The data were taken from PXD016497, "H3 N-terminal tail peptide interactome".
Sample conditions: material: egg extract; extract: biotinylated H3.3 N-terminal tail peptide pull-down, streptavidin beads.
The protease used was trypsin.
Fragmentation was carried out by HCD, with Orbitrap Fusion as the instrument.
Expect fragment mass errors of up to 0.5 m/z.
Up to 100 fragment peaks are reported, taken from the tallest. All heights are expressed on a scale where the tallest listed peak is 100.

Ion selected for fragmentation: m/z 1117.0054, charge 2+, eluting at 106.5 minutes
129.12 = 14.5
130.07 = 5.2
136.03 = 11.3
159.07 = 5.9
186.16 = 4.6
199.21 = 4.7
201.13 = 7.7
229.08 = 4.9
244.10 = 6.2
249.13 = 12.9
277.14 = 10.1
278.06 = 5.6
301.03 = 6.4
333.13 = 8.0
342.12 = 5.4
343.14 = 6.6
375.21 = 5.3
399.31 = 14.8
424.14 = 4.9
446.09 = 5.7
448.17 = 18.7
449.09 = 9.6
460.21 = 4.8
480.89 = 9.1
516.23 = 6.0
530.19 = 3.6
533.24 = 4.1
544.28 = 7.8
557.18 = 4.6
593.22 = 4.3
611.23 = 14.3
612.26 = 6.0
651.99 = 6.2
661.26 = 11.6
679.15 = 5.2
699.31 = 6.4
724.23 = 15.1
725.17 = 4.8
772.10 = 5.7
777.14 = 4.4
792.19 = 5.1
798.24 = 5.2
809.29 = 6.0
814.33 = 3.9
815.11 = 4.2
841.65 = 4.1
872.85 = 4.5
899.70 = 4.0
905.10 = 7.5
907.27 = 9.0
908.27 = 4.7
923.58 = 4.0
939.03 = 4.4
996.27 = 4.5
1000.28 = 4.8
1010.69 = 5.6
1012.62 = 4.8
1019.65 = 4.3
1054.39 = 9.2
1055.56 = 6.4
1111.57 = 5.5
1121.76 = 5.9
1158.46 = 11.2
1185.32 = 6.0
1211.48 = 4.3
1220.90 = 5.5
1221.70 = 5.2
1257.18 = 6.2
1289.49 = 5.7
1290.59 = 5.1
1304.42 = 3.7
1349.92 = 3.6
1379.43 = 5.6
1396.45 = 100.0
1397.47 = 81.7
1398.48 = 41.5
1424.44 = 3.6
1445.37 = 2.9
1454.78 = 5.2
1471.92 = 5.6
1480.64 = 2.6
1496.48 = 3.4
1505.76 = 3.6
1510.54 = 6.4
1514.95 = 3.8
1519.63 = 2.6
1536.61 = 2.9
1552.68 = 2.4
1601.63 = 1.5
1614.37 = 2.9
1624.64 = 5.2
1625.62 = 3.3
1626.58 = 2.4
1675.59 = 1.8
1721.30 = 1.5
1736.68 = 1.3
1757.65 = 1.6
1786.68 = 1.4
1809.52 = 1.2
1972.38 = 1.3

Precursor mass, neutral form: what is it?
In daltons, 2231.996, from (m/z − 1.00728) × 2.

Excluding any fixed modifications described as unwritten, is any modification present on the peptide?
No.

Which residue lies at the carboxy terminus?
R = arginine.

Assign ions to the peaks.
136.03 imm Y, 249.13 a2, 277.14 b2, 424.14 b3, 557.18 y6-17, 593.22 y11^2, 661.26 y7, 724.23 b6, 725.17 b6+i, 809.29 a7, 907.27 y9, 908.27 y9+i, 1054.39 y10, 1055.56 y10+i, 1185.32 y11, 1379.43 y13-17, 1396.45 y13, 1397.47 y13+i, 1624.64 y15, 1625.62 y15+i

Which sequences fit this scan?
- IYFGQDIPNMFMDSSSAGPR	confident, 98%

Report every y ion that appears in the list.
y7, y9, y10, y11, y13 and y15.